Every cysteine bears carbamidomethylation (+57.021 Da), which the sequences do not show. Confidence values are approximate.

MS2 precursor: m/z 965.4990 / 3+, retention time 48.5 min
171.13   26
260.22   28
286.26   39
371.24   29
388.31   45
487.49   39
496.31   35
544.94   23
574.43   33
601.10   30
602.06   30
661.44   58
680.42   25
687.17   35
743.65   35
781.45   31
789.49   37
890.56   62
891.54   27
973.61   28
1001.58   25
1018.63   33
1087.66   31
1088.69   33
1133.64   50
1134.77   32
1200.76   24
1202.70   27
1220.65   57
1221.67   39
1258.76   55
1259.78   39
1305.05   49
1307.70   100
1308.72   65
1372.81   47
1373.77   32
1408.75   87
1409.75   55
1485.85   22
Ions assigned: 260.22 is y(2)+ +LK | 388.31 is y(3)+ +Q | 487.49 is y(4)+ +V | 574.43 is y(5)+ +S | 661.44 is y(6)+ +S | 789.49 is y(7)+ +Q | 890.56 is y(8)+ +T | 1018.63 is y(9)+ +Q | 1133.64 is y(10)+ +D | 1220.65 is y(11)+ +S | 1307.70 is y(12)+ +S | 1408.75 is y(13)+ +T | 1305.05 is y(24)++ | 171.13 is b(2)+ +VA | 286.26 is b(3)+ +D | 496.31 is b(5)+ +PI | 781.45 is b(7)+ +ER | 1258.76 is b(12)+ | 1372.81 is b(13)+ +N | 687.17 is b(13)++ | 1485.85 is b(14)+ +L | 743.65 is b(14)++ | 371.24 is y(3)-NH3+ | 1001.58 is y(9)-NH3+ | 1202.70 is y(11)-H2O+ | 891.54 is y(8)+ isotope | 1134.77 is y(10)+ isotope | 1221.67 is y(11)+ isotope | 1259.78 is b(12)+ isotope | 1308.72 is y(12)+ isotope | 1373.77 is b(13)+ isotope | 1409.75 is y(13)+ isotope
Proposed peptide: VADPIERPSPPVNLTSSDQTQSSVQLK via the M+1 peak [fair, 75%] / VADPIERPSPPVN[+0.9840]LTSSDQTQSSVQLK [speculative, 10%] / anything else [speculative, 15%]
Protein match: Titin (TTN, Q8WZ42)
Position in protein: 14212-14238
Precursor neutral mass: 2893.475 Da (M+1 peak)

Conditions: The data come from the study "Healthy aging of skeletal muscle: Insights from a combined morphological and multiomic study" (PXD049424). Species of origin: Homo sapiens. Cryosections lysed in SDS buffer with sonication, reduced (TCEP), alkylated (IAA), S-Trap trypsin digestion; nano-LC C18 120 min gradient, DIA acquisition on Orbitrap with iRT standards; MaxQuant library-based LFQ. Recorded for this sample: material: skeletal muscle biopsy; clinical group: healthy (no neuromuscular disorder); extract: whole tissue protein lysate, tryptic digest. Protein digestion was performed with trypsin. Instrument = Orbitrap Fusion Lumos; fragmentation = HCD. Fragment masses are of low resolution, good to about 0.5 m/z.